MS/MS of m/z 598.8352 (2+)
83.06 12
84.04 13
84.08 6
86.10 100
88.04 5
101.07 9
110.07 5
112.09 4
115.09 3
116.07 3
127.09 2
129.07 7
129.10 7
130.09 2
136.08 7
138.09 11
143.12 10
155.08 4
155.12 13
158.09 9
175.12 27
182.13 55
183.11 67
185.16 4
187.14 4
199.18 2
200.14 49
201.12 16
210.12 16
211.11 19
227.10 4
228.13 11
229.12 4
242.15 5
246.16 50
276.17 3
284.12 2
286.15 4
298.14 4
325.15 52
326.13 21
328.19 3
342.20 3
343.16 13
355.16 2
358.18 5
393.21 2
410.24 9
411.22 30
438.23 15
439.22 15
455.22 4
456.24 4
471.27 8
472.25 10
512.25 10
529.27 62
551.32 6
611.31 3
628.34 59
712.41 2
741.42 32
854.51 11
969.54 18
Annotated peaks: 86.10 = immonium L/I, 529.27 = y5, 628.34 = y6, 325.15 = b3-H2O, 246.16 = y2, 200.14 = a2, 741.42 = y7, 175.12 = y1, 326.13 = b3-NH3, 211.11 = b2-NH3, 969.54 = y9, 201.12 = DI-CO internal, 210.12 = b2-H2O, 438.23 = b4-H2O, 439.22 = b4-NH3, 343.16 = b3, 84.04 = immonium E-H2O, 854.51 = y8, 228.13 = b2, 512.25 = y5-NH3, 472.25 = y4, 101.07 = a1, 158.09 = y1-NH3, 551.32 = b5-H2O, 88.04 = immonium D, 155.08 = GP internal, 229.12 = DI internal, 298.14 = PEA internal, 456.24 = b4, 455.22 = y4-NH3, 112.09 = immonium R-NH3, 227.10 = PE internal, 328.19 = VDI internal, 611.31 = y6-NH3, 342.20 = DII internal, 284.12 = GPE internal, 355.16 = GPEA internal, 127.09 = GP-CO internal
Candidate: QVDIIVGPEAR
Confidence: secure, 99%
Mods: none | Error: -0.2 ppm | Share of listed intensity explained: 71% | Backbone bonds with an ion: 8 of 10 | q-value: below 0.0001 | From protein: Adenine phosphoribosyltransferase (apt, A0A0B6ANZ9) | Residues: 48-58 | Species: Priestia megaterium | Residues the ladder does not order: Q1-V2, P8-E9

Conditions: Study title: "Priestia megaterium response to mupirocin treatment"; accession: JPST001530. Organism: Priestia megaterium NBRC 15308 = ATCC 14581. Conditions of this sample: strain: NBRC 15308 (ATCC 14581). Proteolysis: trypsin. Note that the instrument was Q Exactive.